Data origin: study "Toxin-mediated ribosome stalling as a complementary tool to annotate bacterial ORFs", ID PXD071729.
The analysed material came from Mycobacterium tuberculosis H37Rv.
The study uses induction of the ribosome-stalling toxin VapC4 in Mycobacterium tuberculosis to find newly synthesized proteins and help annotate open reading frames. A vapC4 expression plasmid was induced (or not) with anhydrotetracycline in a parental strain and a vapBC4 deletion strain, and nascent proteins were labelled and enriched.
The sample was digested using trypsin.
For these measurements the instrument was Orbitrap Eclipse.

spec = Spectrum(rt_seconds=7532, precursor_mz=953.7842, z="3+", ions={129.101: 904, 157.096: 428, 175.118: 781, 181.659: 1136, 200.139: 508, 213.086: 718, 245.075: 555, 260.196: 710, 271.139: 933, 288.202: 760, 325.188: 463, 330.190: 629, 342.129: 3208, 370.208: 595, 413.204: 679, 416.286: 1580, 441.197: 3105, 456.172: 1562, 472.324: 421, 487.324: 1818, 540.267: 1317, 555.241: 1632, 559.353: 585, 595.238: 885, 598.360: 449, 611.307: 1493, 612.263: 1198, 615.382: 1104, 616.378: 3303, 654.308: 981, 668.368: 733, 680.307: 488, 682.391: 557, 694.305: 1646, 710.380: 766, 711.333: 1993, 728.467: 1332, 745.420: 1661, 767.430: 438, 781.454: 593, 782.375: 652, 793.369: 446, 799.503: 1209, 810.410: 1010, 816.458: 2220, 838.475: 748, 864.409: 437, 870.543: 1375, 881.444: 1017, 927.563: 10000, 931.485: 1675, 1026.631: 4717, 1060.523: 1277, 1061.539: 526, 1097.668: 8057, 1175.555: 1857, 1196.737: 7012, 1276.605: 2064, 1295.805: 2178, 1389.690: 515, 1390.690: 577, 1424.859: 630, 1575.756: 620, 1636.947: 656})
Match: ASQYTFMVENIGELTDEDAEGSALLR
Est. probability: 99%
Chemical formula: C122H191N31O46S
Error: +1.0 ppm
Cleavages seen: 13 of 25
Species: Mycobacterium tuberculosis
Measured neutral mass: 2858.331 Da
Explained peaks: [(175.12, "y1"), (288.20, "y2"), (472.32, "y4"), (559.35, "y5"), (598.36, "y6-H2O"), (616.38, "y6"), (680.31, "b6-H2O"), (745.42, "y7"), (816.46, "y8"), (931.49, "y9"), (1060.52, "y10"), (1175.56, "y11"), (1276.61, "y12"), (1389.69, "y13"), (1390.69, "y13 isotope"), (1575.76, "y15")]